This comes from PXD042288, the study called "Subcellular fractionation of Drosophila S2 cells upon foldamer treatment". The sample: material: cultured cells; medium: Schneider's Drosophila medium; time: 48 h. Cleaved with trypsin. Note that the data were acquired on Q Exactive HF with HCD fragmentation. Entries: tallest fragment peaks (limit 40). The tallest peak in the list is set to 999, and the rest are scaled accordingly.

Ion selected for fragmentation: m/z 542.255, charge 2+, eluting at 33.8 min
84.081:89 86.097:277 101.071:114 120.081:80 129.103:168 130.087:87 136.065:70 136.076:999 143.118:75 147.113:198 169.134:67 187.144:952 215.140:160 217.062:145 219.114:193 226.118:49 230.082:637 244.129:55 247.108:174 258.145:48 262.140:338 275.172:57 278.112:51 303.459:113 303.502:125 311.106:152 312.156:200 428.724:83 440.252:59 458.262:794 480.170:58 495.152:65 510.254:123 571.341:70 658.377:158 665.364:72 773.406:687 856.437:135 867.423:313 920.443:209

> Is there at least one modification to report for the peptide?
Yep: oxidation on M2.

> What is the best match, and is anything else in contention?
YM[+15.9949]DSLPVDK
Reliability: 99%

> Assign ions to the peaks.
- 136.076: immonium Y
- 458.262: y4
- 773.406: y7
- 262.140: y2
- 86.097: immonium L/I
- 920.443: y8
- 312.156: internal PVD
- 147.113: y1
- 247.108: b2-CH4SO
- 129.103: y1-H2O
- 658.377: y6
- 311.106: b2
- 856.437: y8-CH4SO
- 510.254: parent-CH4SO++
- 84.081: immonium K-NH3
- 130.087: y1-NH3
- 571.341: y5
- 495.152: b4-H2O
- 440.252: y4-H2O
- 244.129: y2-H2O

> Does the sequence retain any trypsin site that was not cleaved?
No site was missed.

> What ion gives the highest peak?
At m/z 136.076: immonium Y, corresponding to the immonium ion of tyrosine.

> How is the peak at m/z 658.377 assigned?
The annotation at m/z 658.377 is y6, which stands for the last 6 residues (SLPVDK), charge 1+.